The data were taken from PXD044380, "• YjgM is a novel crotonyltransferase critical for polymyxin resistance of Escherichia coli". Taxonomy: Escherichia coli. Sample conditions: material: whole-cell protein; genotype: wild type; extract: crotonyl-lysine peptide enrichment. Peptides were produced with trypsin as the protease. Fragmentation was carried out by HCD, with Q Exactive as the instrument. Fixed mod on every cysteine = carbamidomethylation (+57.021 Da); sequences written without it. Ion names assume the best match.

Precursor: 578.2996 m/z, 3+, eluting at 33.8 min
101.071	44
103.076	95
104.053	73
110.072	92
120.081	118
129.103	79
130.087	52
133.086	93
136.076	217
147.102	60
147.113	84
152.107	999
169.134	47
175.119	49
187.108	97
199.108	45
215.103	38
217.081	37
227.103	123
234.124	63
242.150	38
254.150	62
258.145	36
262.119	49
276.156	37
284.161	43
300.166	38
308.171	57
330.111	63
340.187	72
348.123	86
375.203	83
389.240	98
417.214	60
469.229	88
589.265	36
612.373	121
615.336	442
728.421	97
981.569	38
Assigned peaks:
147.113  y1 +K
276.156  y2 +E
389.240  y3 +L
615.336  y5 +PE
308.171  y5^2+
728.421  y6 +I
981.569  y8 +GK(cr)
348.123  b3 +MSE
589.265  b5 +LQ
129.103  y1-18
130.087  y1-17
258.145  y2-18
330.111  b3-18
340.187  int IPE
417.214  int YGK(cr)
469.229  int PELE
101.071  imm(Q)
104.053  imm(M)
136.076  imm(Y)
Best match: MSELQYGK(cr)IPELEK, probability 99%
Chemical formula: C78H125N17O25S
Precursor mass error: +0.9 ppm
Intensity explained: 42%
Bonds covered: 8 of 13
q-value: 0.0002
Species: Escherichia coli
Observed mass: 1731.877 Da
Order taken from the database: M1-E3, L4-Q5, G7-K8, P10-E11